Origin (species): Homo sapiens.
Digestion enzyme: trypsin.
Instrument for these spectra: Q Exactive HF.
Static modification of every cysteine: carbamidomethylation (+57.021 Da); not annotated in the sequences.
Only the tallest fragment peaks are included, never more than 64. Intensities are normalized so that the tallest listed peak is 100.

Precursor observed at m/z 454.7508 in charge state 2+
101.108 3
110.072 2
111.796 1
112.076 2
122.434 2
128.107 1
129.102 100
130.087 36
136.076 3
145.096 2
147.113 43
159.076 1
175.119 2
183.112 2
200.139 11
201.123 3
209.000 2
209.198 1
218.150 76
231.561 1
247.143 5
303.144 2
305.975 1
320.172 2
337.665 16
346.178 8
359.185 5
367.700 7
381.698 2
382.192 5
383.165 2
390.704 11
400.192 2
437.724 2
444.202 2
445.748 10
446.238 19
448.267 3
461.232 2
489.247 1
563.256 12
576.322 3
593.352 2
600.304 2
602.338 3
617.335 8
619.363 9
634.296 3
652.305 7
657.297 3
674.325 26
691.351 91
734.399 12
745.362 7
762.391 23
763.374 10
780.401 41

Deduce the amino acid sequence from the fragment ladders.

The precursor at m/z 454.7508, charge 2+, has a neutral mass of 907.487 Da.

In the y series, reading runs from the C-terminus and begins at water plus a proton (19.018):
y1 147.113: +128.095 = K
y2 218.150: +71.037 = A
y4 461.232: +243.082 = maybe D + Q, or E + N, or G + W; order not shown
y5 617.335: +156.103 = R
y6 780.401: +163.066 = Y
Remaining mass between the last y ion and MH+: 128.09 = K

b ladder as read from the N-terminus, with a proton (1.007) as the base:
b(n) 448.267: +447.260 = a gap that this step does not resolve
b(n) 576.322: +128.055 = Q
b(n) 691.351: +115.029 = D
b(n) 762.391: +71.040 = A
From the last b ion to the whole peptide (MH+, less water): 128.09 = K

Result: KYRQDAK, 907.488 Da (calculated).

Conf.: 99%
Interpreted peaks: 147.113 (y1), 218.150 (y2), 461.232 (y4), 617.335 (y5), 780.401 (y6), 390.704 (y6++), 448.267 (b3), 576.322 (b4), 691.351 (b5), 346.178 (b5++), 762.391 (b6), 381.698 (b6++), 129.102 (y1-H2O), 130.087 (y1-NH3), 200.139 (y2-H2O), 201.123 (y2-NH3), 600.304 (y5-NH3), 763.374 (y6-NH3), 382.192 (y6-NH3++), 674.325 (b5-NH3), 337.665 (b5-NH3++), 745.362 (b6-NH3), 101.108 (a1), 734.399 (a6), 445.748 (precursor-H2O++), 446.238 (precursor-NH3++), 320.172 (int(YR)), 400.192 (int(RQD)), 563.256 (int(YRQD)), 136.076 (imm(Y))